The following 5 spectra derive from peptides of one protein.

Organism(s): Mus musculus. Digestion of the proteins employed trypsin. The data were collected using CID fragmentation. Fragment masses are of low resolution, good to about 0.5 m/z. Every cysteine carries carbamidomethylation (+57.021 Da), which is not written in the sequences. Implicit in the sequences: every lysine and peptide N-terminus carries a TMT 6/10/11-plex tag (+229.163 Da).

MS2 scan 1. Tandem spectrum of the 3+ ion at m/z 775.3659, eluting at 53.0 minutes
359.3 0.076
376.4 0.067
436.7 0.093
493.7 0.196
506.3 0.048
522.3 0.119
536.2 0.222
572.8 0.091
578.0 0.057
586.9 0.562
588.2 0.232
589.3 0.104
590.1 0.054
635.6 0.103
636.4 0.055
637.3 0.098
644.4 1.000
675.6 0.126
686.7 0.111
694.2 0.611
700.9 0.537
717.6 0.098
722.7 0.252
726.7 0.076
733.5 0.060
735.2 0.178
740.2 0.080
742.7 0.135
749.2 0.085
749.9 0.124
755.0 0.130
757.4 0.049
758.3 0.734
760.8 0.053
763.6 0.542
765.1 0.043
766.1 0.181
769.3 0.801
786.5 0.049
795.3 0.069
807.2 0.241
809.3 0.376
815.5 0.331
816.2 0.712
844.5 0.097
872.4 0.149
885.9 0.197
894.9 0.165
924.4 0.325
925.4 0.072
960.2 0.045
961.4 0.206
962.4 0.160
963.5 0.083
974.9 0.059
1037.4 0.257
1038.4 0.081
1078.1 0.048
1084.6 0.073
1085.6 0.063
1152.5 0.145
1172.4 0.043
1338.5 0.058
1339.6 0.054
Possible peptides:
* EFTQHNGEDLDDGTCK [0.99]
Peak identities: 436.7 b5 2+ | 493.7 b6 2+ | 506.3 b2 | 522.3 b7 2+ | 536.2 y2 | 586.9 b8 2+ | 637.3 y3 | 644.4 b9 2+ | 694.2 y4 | 700.9 b10 2+ | 726.7 y11 2+ | 735.2 b4 | 749.2 b11-H2O 2+ | 758.3 b11 2+ | 769.3 p-H2O 3+ | 795.3 y12 2+ | 809.3 y5 | 816.2 b12 2+ | 844.5 b13 2+ | 872.4 b5 | 885.9 b14-H2O 2+ | 894.9 b14 2+ | 924.4 y6 | 925.4 y6 iso1 | 1037.4 y7 | 1038.4 y7 iso1 | 1152.5 y8 | 1172.4 b8 | 1338.5 y10 | 1339.6 y10 iso1

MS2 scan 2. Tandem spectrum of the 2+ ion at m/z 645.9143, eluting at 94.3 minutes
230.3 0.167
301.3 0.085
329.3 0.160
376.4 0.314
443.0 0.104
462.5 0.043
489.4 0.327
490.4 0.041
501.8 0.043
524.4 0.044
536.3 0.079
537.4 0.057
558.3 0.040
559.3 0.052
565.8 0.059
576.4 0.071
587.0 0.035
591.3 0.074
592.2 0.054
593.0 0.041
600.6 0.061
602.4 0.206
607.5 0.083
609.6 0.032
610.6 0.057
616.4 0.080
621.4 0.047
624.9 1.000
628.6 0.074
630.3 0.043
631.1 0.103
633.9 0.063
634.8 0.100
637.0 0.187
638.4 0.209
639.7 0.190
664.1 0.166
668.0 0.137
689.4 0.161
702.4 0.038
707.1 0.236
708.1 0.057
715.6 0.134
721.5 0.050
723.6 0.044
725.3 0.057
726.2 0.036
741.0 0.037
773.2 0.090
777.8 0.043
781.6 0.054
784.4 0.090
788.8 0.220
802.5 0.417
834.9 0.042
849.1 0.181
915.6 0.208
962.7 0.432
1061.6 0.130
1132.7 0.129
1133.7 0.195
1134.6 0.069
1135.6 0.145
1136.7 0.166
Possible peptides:
* VCSLILK [0.99]
Peak identities: 301.3 a1 | 329.3 b1 | 376.4 y1 | 489.4 y2 | 490.4 y2 iso1 | 558.3 b3-H2O | 559.3 b3-NH3 | 576.4 b3 | 602.4 y3 | 637.0 p-H2O 2+ | 689.4 b4 | 715.6 y4 | 784.4 b5-H2O | 802.5 y5 or b5 | 915.6 b6 | 962.7 y6

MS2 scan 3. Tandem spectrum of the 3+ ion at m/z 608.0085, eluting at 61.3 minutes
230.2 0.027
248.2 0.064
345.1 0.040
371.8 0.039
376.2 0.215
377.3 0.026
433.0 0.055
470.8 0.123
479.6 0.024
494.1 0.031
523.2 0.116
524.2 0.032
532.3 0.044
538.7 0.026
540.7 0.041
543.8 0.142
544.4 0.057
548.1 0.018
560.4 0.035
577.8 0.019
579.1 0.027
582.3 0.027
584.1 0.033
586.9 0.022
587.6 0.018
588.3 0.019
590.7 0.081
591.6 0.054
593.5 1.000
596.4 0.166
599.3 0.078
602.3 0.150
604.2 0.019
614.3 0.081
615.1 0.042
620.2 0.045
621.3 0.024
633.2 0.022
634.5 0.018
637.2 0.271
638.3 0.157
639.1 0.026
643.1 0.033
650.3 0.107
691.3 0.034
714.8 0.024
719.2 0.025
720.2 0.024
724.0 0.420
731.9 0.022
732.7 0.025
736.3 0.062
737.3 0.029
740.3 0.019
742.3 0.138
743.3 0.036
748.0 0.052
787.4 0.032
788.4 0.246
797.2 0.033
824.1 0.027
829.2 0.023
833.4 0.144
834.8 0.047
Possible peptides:
* DANIVSEQVNFK [0.99]
Peak identities: 345.1 b1 | 376.2 y1 | 377.3 y1 iso1 | 470.8 b7-H2O 2+ | 479.6 b7 2+ | 523.2 y2 | 524.2 y2 iso1 | 540.7 y7 2+ | 543.8 b8 2+ | 590.7 y8 2+ | 593.5 b9 2+ | 602.3 p-H2O 3+ | 637.2 y3 | 650.3 b10 2+ | 724.0 b11 2+ | 736.3 y4 | 737.3 y4 iso1 | 742.3 b5 | 743.3 b5 iso1

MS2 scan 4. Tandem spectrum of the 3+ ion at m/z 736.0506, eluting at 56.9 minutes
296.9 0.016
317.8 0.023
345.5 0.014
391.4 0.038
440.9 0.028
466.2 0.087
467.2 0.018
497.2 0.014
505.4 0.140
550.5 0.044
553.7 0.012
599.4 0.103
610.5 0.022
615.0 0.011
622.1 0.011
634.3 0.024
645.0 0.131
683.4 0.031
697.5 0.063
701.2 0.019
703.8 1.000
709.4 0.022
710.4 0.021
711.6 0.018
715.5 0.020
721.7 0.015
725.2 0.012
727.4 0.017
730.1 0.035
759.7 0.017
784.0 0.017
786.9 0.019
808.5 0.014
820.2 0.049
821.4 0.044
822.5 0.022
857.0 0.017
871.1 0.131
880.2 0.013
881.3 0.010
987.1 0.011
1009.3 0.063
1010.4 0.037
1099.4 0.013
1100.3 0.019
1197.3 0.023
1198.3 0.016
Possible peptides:
* APVHFVEPLS[Phospho]PTGVPGHR [0.98]
Peak identities: 317.8 b4 2+ | 440.9 b6 2+ | 466.2 y4 | 467.2 y4 iso1 | 505.4 b7 2+ | 550.5 y10 2+ | 599.4 y11 2+ | 634.3 b4 | 645.0 b10-H3PO4 2+ | 703.8 p-H3PO4 3+ | 730.1 p-H2O 3+ | 820.2 y8 | 871.1 b14 2+ | 1009.3 b7 | 1010.4 b7 iso1 | 1100.3 y10 | 1197.3 y11 | 1198.3 y11 iso1

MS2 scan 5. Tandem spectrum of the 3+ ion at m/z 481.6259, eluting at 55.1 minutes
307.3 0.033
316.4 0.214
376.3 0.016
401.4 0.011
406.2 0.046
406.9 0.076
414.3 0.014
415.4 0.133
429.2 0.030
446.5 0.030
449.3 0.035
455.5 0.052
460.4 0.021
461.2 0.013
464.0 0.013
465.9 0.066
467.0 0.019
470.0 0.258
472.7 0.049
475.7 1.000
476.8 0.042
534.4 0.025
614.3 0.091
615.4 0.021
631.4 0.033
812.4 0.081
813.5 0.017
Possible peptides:
* SPTVPTPGTK [0.98]
Peak identities: 316.4 y4 2+ | 376.3 y1 | 414.3 b2 | 415.4 y6 2+ | 455.5 b7 2+ | 460.4 y2-NH3 | 475.7 p-H2O 3+ | 614.3 b4 | 615.4 b4 iso1 | 631.4 y4 | 812.4 b6 | 813.5 b6 iso1

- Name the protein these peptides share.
  Calmodulin-regulated spectrin-associated protein 1 (Camsap1, A2AHC3).